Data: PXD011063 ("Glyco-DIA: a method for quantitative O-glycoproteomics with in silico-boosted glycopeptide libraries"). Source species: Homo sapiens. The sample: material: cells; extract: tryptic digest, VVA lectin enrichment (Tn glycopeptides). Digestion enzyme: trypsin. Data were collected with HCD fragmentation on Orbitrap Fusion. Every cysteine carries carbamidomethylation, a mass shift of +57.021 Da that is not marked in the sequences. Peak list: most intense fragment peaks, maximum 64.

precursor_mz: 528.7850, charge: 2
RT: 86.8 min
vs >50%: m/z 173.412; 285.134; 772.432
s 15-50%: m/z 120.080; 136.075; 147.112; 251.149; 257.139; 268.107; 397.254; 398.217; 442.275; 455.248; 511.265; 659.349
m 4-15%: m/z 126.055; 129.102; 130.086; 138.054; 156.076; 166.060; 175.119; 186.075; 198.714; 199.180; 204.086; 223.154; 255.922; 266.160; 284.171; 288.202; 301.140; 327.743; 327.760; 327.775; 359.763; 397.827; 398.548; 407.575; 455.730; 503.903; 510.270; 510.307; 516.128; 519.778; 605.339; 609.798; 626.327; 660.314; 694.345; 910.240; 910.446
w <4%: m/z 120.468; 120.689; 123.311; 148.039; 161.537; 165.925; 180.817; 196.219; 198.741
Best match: FHLFDIHK, probability 99%
Mods: none; Elemental formula: C52H73N13O11; Calculated monoisotopic mass: 1055.5553 Da; Share of listed intensity explained: 52%; Protein: Protein O-mannose kinase (POMK, Q9H5K3); Protein positions: 304-311; Organism: Homo sapiens; Residues the ladder does not order: F4-D5
Annotation: 147.112 (y1 +K); 284.171 (y2 +H); 397.254 (y3 +I); 659.349 (y5 +FD); 772.432 (y6 +L); 455.248 (y7++ +H); 285.134 (b2 +FH); 398.217 (b3 +L); 660.314 (b5 +FD); 910.446 (b7 +IH); 455.730 (b7++); 129.102 (y1-H2O); 130.086 (y1-NH3); 266.160 (y2-H2O); 257.139 (a2); 519.778 (parent-H2O++); 223.154 (int HL-CO); 251.149 (int HL); 120.080 (immonium F)